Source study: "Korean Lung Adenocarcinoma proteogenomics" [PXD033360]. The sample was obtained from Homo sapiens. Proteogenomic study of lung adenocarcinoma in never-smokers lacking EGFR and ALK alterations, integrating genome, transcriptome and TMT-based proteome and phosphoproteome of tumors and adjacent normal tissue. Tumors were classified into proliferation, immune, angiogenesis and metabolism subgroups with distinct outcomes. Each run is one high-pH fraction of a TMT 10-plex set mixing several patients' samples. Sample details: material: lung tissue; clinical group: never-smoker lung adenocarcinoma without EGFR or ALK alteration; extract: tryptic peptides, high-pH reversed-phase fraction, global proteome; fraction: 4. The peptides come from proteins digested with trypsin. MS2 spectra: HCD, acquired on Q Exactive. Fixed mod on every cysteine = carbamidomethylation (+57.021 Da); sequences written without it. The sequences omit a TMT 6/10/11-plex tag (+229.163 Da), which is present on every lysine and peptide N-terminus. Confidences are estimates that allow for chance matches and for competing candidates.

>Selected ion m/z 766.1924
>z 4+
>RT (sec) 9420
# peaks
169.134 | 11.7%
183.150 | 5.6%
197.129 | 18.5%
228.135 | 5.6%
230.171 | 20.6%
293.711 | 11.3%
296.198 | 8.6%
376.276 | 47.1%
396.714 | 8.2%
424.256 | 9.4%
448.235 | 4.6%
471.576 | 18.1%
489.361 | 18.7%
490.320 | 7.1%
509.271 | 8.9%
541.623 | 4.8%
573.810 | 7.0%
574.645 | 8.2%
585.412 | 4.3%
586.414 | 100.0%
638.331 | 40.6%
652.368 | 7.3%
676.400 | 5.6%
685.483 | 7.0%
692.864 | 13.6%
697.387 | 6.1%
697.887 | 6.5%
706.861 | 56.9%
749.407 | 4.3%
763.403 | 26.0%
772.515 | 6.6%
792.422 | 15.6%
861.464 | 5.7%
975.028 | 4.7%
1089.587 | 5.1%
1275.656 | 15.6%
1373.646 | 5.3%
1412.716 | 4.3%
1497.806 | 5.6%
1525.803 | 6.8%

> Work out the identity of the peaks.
{"586.414": "y3", "706.861": "b10++", "376.276": "y1", "638.331": "b9++", "763.403": "b11++", "230.171": "cleaved tag", "489.361": "y2", "197.129": "internal-PV", "471.576": "b10+++", "792.422": "b4", "1275.656": "b9", "169.134": "internal-PV-CO", "293.711": "y3++", "424.256": "internal-PVVQ", "509.271": "b11+++", "296.198": "internal-PVV", "574.645": "b13+++", "396.714": "b4++", "652.368": "internal-PVVQID", "573.810": "b8++", "685.483": "y4", "1525.803": "b11", "772.515": "y5", "861.464": "b13++", "228.135": "internal-VQ", "1497.806": "a11", "541.623": "b12+++", "975.028": "b15++", "1412.716": "b10"}

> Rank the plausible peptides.
RYQDTPGVEHIPVVQIDLSVPLK - 99%

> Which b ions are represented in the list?
b4, b8, b9, b10, b11, b12, b13 and b15.